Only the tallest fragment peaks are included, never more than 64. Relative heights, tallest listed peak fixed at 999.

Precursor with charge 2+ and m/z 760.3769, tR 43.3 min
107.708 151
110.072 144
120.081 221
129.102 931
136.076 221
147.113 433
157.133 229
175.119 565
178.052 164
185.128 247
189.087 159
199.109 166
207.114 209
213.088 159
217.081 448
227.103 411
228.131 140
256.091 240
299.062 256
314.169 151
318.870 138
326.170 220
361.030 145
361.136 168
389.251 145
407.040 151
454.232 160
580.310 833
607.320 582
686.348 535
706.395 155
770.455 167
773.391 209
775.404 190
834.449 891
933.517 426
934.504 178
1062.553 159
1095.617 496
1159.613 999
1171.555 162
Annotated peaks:
- y1, 175.119
- y3, 389.251
- y5, 607.320
- y6, 706.395
- y7, 834.449
- y8, 933.517
- y9, 1062.553
- y10, 1159.613
- y10++, 580.310
- b2, 217.081
- b4, 361.136
- y7-CH4SO, 770.455
- y10-CH4SO, 1095.617
- b3-H2O, 256.091
- a2, 189.087
- int PE-CO, 199.109
- int PE, 227.103
- int PEV, 326.170
- int PEVQ, 454.232
Interpretation: DTGSPEVQVAM[+15.9949]LTR (confidence 0.99)
Mods: oxidation on M11; Precursor mass error: +2.9 ppm; Bonds covered: 9 of 13; Protein match: Small ribosomal subunit protein uS15 (rpsO, Q0RDT0); Residues: 21-34; Organism: Frankia alni; Precursor neutral mass: 1518.739 Da; Order not fixed by the main ion series: D1-T2, G3-S4, A10-M11, L12-T13

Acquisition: The sample originates from Frankia alni. Sample details: strain: ACN14a. For digestion, trypsin was used. Tandem mass spectra were obtained on Q Exactive HF.